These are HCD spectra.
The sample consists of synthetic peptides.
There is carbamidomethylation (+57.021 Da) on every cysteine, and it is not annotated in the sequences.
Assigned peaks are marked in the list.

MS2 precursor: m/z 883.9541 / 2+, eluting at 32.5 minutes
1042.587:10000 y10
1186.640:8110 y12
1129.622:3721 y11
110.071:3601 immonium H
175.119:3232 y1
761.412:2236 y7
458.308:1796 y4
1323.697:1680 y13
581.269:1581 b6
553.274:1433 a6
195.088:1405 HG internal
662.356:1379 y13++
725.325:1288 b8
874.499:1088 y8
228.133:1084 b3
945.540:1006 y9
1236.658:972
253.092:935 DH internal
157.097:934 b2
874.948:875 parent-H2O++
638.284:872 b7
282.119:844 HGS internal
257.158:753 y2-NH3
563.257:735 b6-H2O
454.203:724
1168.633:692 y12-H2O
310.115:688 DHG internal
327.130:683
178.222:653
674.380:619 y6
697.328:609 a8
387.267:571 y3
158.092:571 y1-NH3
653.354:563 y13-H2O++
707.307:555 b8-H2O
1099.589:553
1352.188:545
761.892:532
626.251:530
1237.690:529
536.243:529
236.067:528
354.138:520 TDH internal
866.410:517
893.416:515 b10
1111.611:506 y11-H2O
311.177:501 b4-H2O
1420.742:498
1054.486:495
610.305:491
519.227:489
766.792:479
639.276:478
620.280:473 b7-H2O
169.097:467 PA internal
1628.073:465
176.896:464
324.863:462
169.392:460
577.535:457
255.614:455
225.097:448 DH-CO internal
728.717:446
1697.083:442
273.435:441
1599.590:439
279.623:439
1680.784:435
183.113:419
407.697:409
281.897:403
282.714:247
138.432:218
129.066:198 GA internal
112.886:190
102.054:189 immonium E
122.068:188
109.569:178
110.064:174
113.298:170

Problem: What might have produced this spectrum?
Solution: VGATDHGSPALSSEALVR (secure, 99%)

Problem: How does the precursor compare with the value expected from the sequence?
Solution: The deviation from the calculated m/z of 883.9552 is -1.3 ppm.

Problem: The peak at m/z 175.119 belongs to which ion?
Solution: The annotation at m/z 175.119 is y1, which stands for the last residue (R), charge 1+.

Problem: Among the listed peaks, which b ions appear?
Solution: b2, b3, b6, b7, b8 and b10.